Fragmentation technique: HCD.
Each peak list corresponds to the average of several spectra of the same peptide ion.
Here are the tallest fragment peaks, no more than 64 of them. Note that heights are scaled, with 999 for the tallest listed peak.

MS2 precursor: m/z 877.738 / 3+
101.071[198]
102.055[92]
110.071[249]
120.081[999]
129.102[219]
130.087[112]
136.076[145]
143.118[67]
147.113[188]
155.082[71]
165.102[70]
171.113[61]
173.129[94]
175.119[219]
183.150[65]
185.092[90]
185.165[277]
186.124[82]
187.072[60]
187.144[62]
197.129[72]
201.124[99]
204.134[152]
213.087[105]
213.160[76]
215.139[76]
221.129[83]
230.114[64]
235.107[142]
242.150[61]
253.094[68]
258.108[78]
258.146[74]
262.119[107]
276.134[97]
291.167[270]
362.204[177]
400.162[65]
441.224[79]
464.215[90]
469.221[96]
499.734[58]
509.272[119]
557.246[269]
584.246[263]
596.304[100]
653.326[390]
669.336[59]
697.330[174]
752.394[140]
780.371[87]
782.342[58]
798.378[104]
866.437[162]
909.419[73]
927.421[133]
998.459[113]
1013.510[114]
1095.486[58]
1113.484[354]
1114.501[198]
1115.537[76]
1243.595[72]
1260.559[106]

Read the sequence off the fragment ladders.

Precursor m/z 877.738 at 3+ works out to 2630.192 Da neutral mass.

In the y series, reading runs from the C-terminus and begins at water plus a proton (19.018):
y1 147.113: +128.095 = K
y2 204.134: +57.021 = G
y3 291.167: +87.033 = S
y4 362.204: +71.037 = A
y5 509.272: +147.068 = F
y6 596.304: +87.032 = S
y7 653.326: +57.022 = G
y8 752.394: +99.068 = V
y9 866.437: +114.043 = N
y10 1013.510: +147.073 = F
y12 1243.595: +230.085 = possibly E + T
Last y ion to whole peptide (MH+): 1387.60 = a stretch of undetermined residues

With a proton (1.007) as the starting point, the b ladder from the N-terminus reads:
b2 185.092: +184.085 = possibly P + S
b4 469.221: +284.129 = possibly F + H
b5 584.246: +115.025 = D
b6 697.330: +113.084 = L/I
b7 798.378: +101.048 = T
b8 927.421: +129.043 = E
b9 998.459: +71.038 = A
b10 1113.484: +115.025 = D
b11 1260.559: +147.075 = F

Across the two ladders, b 1260.559 to the complement of y 1243.595: 128.05 = Q

Combined: [184.085][284.129]DLTEADFQ[230.085]FNVGSFASGK. These steps give only the mass of each gap. Mass does not tell L from I, so L stands for either.

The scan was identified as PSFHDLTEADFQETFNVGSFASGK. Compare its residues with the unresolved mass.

The gap of 184.085 is PS, calculated 184.085.
The gap of 284.129 is FH, calculated 284.127.
The gap of 230.085 is ET, calculated 230.090.
Total: 2630.193 Da calculated, 2630.192 Da from the precursor.

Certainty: confident
Matched peaks: 101.071 [imm Q]; 102.055 [imm E]; 110.071 [imm H]; 120.081 [imm F]; 129.102 [y1-18]; 130.087 [y1-17]; 147.113 [y1]; 185.092 [b2]; 186.124 [y2-18]; 187.072 [int. AD]; 187.144 [int. LT-28]; 197.129 [int. LT-18]; 204.134 [y2]; 215.139 [int. LT]; 230.114 [int. QE-28]; 235.107 [int. SF]; 253.094 [int. HD]; 258.108 [int. QE]; 262.119 [int. FN]; 276.134 [int. FQ]; 291.167 [y3]; 362.204 [y4]; 400.162 [int. FHD]; 441.224 [a4]; 464.215 [b8^2]; 469.221 [b4]; 499.734 [b9^2]; 509.272 [y5]; 557.246 [b10^2]; 584.246 [b5]; 596.304 [y6]; 653.326 [y7]; 669.336 [a6]; 697.330 [b6]; 752.394 [y8]; 780.371 [b7-18]; 798.378 [b7]; 866.437 [y9]; 909.419 [b8-18]; 927.421 [b8]; 998.459 [b9]; 1013.510 [y10]; 1113.484 [b10]; 1114.501 [b10 iso1]; 1243.595 [y12]; 1260.559 [b11]